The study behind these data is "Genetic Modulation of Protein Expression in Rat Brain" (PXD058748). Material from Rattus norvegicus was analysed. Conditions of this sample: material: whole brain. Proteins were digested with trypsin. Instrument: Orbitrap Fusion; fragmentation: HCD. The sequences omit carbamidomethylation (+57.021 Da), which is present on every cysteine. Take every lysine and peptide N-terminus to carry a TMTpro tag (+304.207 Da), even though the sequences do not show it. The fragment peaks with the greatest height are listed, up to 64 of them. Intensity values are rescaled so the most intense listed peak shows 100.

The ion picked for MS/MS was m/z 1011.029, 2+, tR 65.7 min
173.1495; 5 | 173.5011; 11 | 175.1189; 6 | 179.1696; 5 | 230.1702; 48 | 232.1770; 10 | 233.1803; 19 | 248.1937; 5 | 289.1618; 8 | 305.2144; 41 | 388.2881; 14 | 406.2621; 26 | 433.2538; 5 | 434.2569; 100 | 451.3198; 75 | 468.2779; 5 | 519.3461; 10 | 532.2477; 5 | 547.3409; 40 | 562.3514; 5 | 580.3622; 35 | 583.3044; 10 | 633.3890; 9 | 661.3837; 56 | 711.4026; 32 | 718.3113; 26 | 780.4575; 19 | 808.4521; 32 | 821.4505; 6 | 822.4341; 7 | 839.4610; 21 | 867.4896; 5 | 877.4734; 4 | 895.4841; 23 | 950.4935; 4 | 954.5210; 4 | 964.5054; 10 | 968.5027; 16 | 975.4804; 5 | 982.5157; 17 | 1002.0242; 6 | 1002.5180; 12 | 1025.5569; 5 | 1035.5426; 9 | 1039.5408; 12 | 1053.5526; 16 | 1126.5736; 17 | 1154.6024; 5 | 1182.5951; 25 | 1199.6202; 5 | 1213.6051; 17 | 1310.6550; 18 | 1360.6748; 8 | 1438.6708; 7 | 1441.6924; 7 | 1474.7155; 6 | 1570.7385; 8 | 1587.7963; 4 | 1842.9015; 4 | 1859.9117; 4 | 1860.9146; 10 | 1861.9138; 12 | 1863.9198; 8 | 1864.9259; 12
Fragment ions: 305.2144 is cleaved tag; 406.2621 is a1; 434.2569 is b1; 451.3198 is y1; 519.3461 is a2; 547.3409 is b2; 562.3514 is y2-H2O; 580.3622 is y2; 633.3890 is a3; 661.3837 is b3; 711.4026 is y3; 780.4575 is a4; 808.4521 is b4; 821.4505 is y4-H2O; 822.4341 is y4-NH3; 839.4610 is y4; 867.4896 is a5; 877.4734 is b5-H2O; 895.4841 is b5; 950.4935 is y5-H2O; 954.5210 is a6; 964.5054 is b6-H2O; 968.5027 is y5; 982.5157 is b6; 1002.0242 is precursor-H2O++; 1002.5180 is precursor-NH3++; 1025.5569 is a7; 1035.5426 is b7-H2O; 1039.5408 is y6; 1053.5526 is b7; 1126.5736 is y7; 1154.6024 is a8; 1182.5951 is b8; 1213.6051 is y8; 1310.6550 is b9; 1360.6748 is y9; 1441.6924 is b10; 1474.7155 is y10; 1570.7385 is b11; 1587.7963 is y11
Shortlist: {"ELNFSSAEQMEK": 0.99}
Mods: only the fixed ones | Chemical formula: C75[13C]14H143N17[15N]4O29S | Share of listed intensity explained: 76% | Bond coverage: 11 of 11 | Precursor neutral mass: 2020.043 Da | Order not fixed by the main ion series: none